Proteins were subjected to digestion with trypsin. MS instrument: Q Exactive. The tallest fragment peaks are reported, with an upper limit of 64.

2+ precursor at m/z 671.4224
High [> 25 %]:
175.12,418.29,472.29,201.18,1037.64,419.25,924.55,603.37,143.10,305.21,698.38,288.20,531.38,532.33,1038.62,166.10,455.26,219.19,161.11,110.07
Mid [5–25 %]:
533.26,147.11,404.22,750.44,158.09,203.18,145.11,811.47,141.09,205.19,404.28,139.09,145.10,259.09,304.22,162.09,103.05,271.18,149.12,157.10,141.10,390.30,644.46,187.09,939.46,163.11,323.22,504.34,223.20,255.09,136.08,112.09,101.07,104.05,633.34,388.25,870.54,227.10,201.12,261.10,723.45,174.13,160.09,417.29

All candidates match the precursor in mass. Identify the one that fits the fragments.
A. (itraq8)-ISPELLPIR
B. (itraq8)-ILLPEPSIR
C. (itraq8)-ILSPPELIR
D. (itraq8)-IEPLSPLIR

B fits best. For the b and y ions, the match counts are 4 for A, 10 for B, 6 for C and 4 for D.

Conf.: 98%
Fragment annotation:
175.12	y1 +R
288.20	y2 +I
472.29	y4 +PS
698.38	y6 +PE
811.47	y7 +L
924.55	y8 +L
418.29	b1 +(itraq8)-I
531.38	b2 +L
644.46	b3 +L
870.54	b5 +PE
158.09	y1-17
271.18	y2-17
455.26	y4-17
390.30	a1
112.09	Imm-R-17